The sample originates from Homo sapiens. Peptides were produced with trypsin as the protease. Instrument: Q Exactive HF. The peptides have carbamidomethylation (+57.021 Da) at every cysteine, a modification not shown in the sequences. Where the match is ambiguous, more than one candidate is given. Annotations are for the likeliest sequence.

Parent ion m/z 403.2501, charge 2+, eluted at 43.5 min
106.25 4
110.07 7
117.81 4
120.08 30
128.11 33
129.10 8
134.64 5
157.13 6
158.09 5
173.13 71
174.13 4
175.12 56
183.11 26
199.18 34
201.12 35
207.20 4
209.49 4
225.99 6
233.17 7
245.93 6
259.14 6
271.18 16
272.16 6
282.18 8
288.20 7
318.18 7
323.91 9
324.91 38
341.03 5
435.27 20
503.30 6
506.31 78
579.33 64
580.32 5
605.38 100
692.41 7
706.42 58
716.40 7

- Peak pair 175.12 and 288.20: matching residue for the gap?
  Observed 113.08, residue mass 113.08, matched to leucine or isoleucine (L/I).

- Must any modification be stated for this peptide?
  No reportable modification.

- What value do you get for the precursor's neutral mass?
  It comes to 804.486 Da, via (m/z − 1.00728) × 2.

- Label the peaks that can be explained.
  [(175.12, "y1 +R"), (288.20, "y2 +I"), (435.27, "y3 +F"), (506.31, "y4 +A"), (605.38, "y5 +V"), (706.42, "y6 +T"), (201.12, "b2 +VT"), (158.09, "y1-NH3"), (271.18, "y2-NH3"), (183.11, "b2-H2O"), (282.18, "b3-H2O"), (173.13, "a2"), (272.16, "int(TVA)"), (318.18, "int(VAF)"), (120.08, "immonium F")]

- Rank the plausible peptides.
  VTVAFIR
Confidence: 99%